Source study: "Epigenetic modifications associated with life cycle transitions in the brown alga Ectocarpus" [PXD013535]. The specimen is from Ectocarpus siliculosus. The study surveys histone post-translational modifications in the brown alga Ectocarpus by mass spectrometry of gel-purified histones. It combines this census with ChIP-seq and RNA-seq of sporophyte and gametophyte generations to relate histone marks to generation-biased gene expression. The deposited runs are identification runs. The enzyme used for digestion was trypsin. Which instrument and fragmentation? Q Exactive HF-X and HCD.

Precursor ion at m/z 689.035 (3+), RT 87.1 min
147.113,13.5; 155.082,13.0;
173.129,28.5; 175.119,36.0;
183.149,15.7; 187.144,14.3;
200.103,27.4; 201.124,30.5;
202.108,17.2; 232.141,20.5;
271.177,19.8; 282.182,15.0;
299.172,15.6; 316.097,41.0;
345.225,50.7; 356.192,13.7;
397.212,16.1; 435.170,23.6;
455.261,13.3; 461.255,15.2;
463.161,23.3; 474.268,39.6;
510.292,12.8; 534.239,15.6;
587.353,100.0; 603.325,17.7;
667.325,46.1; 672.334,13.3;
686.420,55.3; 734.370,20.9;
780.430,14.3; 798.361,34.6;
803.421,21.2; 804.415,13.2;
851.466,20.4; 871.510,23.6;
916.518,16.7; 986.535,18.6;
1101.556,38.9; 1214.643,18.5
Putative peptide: AGAVGVDPLAIDDGQVLELGR
Reliability: 99%
PTMs: none; Molecular formula: C89H149N25O31; Intensity explained: 57%; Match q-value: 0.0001; Measured neutral mass: 2064.083 Da
Ions assigned:
- 175.12: y1
- 232.14: y2
- 345.23: y3
- 474.27: y4
- 587.35: y5
- 686.42: y6
- 871.51: y8
- 986.54: y9
- 1101.56: y10
- 1214.64: y11
- 200.10: b3
- 299.17: b4
- 356.19: b5
- 455.26: b6
- 780.43: b9
- 851.47: b10
- 271.18: a4
- 282.18: int. PLA
- 397.21: int. DPLA
- 510.29: int. PLAID